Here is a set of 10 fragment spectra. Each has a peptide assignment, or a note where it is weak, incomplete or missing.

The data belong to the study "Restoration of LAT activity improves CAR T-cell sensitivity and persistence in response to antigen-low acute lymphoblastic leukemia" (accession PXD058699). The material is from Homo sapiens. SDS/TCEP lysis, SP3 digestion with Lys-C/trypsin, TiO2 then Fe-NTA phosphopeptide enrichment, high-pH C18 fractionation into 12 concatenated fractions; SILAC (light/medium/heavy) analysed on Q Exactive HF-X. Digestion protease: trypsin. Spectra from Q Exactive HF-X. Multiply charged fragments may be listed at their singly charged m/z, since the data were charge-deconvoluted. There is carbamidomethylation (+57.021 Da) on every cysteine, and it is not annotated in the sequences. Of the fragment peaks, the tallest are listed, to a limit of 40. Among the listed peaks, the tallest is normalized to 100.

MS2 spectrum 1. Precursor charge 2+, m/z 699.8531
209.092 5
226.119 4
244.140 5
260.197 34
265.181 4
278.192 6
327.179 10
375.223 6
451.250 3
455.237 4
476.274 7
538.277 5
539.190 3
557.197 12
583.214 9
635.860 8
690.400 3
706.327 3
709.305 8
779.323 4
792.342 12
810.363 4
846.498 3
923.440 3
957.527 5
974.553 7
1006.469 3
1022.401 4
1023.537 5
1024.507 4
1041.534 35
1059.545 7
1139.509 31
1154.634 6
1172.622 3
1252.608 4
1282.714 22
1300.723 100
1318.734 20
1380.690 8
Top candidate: RST[Phospho]QGVTLTDLK
Certainty: 0.70
Other possibilities: RS[Phospho]TQGVTLTDLK - 0.25
Protein's organism: Homo sapiens
Explained peaks (top candidate):
  1041.534 b10-H3PO4+
  260.197 y2+
  1139.509 b10+
  792.342 b7-H2O+
  327.179 b3-H3PO4+
  709.305 b6+
  476.274 y4+
  974.553 y9+
  375.223 y3+
  1154.634 b11-H3PO4+
  957.527 y9-NH3+
  244.140 b2+
  455.237 b4-H3PO4+
  810.363 b7+
  1252.608 b11+
  923.440 b8+
  846.498 y8+
  690.400 y6+
  1006.469 b9-H2O+

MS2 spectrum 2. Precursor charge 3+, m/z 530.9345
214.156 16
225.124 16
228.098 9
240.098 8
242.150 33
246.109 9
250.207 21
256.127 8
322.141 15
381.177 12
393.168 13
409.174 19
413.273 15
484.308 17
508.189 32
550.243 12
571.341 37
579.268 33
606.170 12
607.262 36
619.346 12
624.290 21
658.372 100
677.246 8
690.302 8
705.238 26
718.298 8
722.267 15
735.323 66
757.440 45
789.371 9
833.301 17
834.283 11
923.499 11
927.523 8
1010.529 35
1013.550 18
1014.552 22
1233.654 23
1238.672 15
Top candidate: LQQLSVS[Phospho]ATHLADK
Certainty: 0.35
Other possibilities: LQQLSVSAT[Phospho]HLADK - 0.20
Explained peaks (top candidate):
  1010.529 y10-H3PO4+
  242.150 b2+
  214.156 a2+
  225.124 b2-NH3+
  923.499 y9-H3PO4+

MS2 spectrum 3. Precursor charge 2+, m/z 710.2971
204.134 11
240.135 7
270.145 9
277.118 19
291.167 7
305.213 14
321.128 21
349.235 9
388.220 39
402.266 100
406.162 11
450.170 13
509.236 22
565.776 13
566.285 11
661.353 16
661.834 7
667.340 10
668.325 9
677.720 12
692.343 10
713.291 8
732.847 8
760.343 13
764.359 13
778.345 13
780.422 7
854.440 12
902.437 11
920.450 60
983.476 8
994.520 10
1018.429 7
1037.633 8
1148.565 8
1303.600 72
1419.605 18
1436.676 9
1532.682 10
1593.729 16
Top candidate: [Acetyl]-MFEEKASS[Phospho]PSGK
Certainty: 0.90
Other possibilities: [Acetyl]-MFEEKAS[Phospho]SPSGK - 0.10
Modified residues: acetylation on the N-terminus and phosphorylation on S8
Share of listed intensity explained: 18%
Protein's organism: Homo sapiens
Stretches of unproven order: M1-F2, E4-K5, S7-S8, G11-K12
Explained peaks (top candidate):
  388.220 y4+
  321.128 b2+
  450.170 b3+
  778.345 b6+
  204.134 y2+
  1148.565 y11-H3PO4+
  713.291 y7+
  291.167 y3+

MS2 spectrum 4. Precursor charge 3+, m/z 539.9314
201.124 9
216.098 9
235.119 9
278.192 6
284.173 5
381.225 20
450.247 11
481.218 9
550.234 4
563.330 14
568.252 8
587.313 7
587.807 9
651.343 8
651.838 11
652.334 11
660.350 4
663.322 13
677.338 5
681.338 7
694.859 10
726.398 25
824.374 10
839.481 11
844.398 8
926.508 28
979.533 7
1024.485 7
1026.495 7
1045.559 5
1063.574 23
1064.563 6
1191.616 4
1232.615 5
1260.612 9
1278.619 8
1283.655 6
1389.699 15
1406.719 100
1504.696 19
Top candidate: ISQQHSIYIS[Phospho]PHK
Certainty: 0.99
Other possibilities: none close
Modified residues: phosphorylation on S10
Share of listed intensity explained: 69%
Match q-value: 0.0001
Protein's organism: Homo sapiens
Stretches of unproven order: Q3-H5, Y8-S10, H12-K13
Explained peaks:
  1406.719 y12-H3PO4+
  926.508 y8-H3PO4+
  726.398 y6-H3PO4+
  1063.574 y9-H3PO4+
  381.225 y3+
  1504.696 y12+
  563.330 y5-H3PO4+
  663.322 b6-H2O+
  839.481 y7-H3PO4+
  450.247 y4-H3PO4+
  824.374 y6+
  216.098 int(SQ)
  201.124 b2+
  481.218 int(SQQH)
  235.119 int(PH)
  1024.485 y8+
  681.338 b6+
  284.173 y2+
  1191.616 y10-H3PO4+
  660.350 y11-H3PO4++

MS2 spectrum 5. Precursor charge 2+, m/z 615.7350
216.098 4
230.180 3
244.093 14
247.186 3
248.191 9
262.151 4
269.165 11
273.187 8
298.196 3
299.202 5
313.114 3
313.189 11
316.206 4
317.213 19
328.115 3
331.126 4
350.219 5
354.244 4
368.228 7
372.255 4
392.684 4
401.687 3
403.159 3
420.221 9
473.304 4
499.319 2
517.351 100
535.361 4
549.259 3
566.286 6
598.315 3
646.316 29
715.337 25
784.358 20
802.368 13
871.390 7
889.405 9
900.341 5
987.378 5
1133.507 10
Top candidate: DGASSS[Phospho]PESASR
Certainty: 0.98
Other possibilities: none close
Modified residues: phosphorylation on S6
Share of listed intensity explained: 33%
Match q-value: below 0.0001
Protein's organism: Homo sapiens
Stretches of unproven order: D1-A3, S5-S6, S9-A10, S11-R12
Explained peaks:
  646.316 y6+
  715.337 y7-H3PO4+
  244.093 b3+
  802.368 y8-H3PO4+
  420.221 y4+
  889.405 y9-H3PO4+
  900.341 y8+
  987.378 y9+
  331.126 b4+
  262.151 y2+
  216.098 a3+
  313.114 b4-H2O+
  549.259 y5+
  401.687 y8-H3PO4++

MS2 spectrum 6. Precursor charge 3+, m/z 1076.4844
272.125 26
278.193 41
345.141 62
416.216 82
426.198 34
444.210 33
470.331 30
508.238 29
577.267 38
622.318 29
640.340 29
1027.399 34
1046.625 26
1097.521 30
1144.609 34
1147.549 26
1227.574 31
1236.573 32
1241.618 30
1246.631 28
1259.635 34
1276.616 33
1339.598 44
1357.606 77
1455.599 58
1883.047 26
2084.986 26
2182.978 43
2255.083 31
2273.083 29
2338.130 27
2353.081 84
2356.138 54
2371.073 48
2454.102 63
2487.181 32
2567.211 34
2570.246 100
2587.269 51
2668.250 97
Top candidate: ATDGVTLTGINQTGDQSLPSKPSS[Phospho]VSS[Phospho]YEK
Certainty: 0.20
Other possibilities: ATDGVTLTGINQTGDQSLPSKPS[Phospho]SVSS[Phospho]YEK - 0.15; ATDGVTLTGINQTGDQSLPSKPSSVS[Phospho]S[Phospho]YEK - 0.15; ATDGVTLTGINQTGDQSLPS[Phospho]KPSSVSS[Phospho]YEK - 0.05
Explained peaks (top candidate):
  416.216 a5+
  1357.606 y12-H3PO4+
  345.141 b4+
  1455.599 y12+
  2371.073 y22-H3PO4+
  426.198 b5-H2O+
  444.210 b5+
  1236.573 y23-H3PO4++
  640.340 b7-H2O+
  508.238 y4-H3PO4+
  2338.130 b24-H3PO4+
  272.125 int(DGV)

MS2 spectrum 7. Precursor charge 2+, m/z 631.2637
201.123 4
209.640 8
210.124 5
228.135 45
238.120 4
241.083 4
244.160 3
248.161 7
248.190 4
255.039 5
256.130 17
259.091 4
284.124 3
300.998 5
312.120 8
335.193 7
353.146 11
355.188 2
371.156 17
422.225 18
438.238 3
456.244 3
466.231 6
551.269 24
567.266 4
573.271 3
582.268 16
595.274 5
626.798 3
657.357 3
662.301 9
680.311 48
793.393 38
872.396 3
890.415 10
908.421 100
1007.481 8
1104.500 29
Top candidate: SS[Phospho]VDLEESSTK
Certainty: 0.55
Other possibilities: S[Phospho]SVDLEESSTK - 0.40
Protein's organism: Homo sapiens
Explained peaks (top candidate):
  908.421 y8+
  680.311 y6+
  793.393 y7+
  551.269 y5+
  422.225 y4+
  256.130 b3-H3PO4+
  371.156 b4-H3PO4+
  890.415 y8-H2O+
  662.301 y6-H2O+
  1007.481 y9+
  248.161 y2+
  335.193 y3+
  255.039 b2+
  259.091 int(EE)
  241.083 int(EE-H2O)

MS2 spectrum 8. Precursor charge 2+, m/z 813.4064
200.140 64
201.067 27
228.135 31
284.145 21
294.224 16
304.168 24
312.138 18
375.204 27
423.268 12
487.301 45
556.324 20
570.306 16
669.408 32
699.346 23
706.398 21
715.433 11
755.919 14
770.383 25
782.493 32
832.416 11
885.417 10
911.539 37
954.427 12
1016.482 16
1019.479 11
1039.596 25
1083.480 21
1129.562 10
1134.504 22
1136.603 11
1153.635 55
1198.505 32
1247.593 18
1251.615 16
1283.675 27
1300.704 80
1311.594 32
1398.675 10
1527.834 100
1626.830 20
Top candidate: NLFNQELLS[Phospho]PSKR
Certainty: 0.99
Other possibilities: none close
Modified residues: phosphorylation on S9
Share of listed intensity explained: 45%
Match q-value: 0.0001
Protein's organism: Homo sapiens
Stretches of unproven order: N1-L2, N4-S9, P10-R13
Explained peaks:
  1300.704 y11-H3PO4+
  200.140 a2+
  1153.635 y10-H3PO4+
  487.301 y4+
  911.539 y8-H3PO4+
  782.493 y7-H3PO4+
  669.408 y6-H3PO4+
  228.135 b2+
  375.204 b3+
  1039.596 y9-H3PO4+
  556.324 y5-H3PO4+
  1251.615 y10+
  1398.675 y11+

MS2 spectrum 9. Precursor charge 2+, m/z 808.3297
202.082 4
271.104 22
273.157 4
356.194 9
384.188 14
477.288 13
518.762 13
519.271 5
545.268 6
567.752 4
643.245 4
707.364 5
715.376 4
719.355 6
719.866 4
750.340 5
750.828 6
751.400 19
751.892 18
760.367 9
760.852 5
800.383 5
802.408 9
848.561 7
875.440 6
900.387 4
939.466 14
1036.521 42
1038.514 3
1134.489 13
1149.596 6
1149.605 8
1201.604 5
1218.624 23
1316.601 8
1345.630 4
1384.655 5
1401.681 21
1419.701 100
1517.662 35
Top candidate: SNS[Phospho]LPHSAVSNAGS[Phospho]K
Certainty: 0.90
Other possibilities: S[Phospho]NSLPHSAVSNAGS[Phospho]K - 0.05
Modified residues: phosphorylation on S3 and phosphorylation on S14
Share of listed intensity explained: 36%
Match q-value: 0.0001
Protein's organism: Homo sapiens
Stretches of unproven order: S1-N2, S3-L4, P5-H6, S7-V9, S10-K15
Explained peaks (top candidate):
  1036.521 y11-H3PO4+
  271.104 b3-H3PO4+
  939.466 y10-H3PO4+
  384.188 b4-H3PO4+
  518.762 y11-H3PO4++
  1134.489 y11+
  802.408 y9-H3PO4+
  1316.601 y13-H3PO4+
  1149.605 y12-H3PO4+
  875.440 b9-H3PO4+
  545.268 y6-H3PO4+
  715.376 y8-H3PO4+
  273.157 y3-H3PO4+
  900.387 y9+
  202.082 b2+
  567.752 y11++
  643.245 y6+

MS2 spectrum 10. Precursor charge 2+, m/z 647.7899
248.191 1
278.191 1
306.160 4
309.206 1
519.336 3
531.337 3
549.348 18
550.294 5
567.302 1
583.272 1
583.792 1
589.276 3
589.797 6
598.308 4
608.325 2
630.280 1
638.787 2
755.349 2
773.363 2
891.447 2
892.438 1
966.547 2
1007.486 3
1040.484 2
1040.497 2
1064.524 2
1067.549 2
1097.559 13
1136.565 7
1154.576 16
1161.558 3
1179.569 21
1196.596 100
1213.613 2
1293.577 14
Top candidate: ERRPS[Phospho]PGEMR
Certainty: 0.90
Other possibilities: none close
Modified residues: phosphorylation on S5
Share of listed intensity explained: 7%
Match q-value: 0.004
Protein's organism: Homo sapiens
Stretches of unproven order: R2-S5, P6-E8, M9-R10
Explained peaks:
  306.160 y2+
  589.276 y5+
  638.787 parent-H2O++
  755.349 y7-H3PO4+
  891.447 b8-H3PO4+
  1067.549 y9-H3PO4+
  608.325 b5-H3PO4+
  583.272 y9++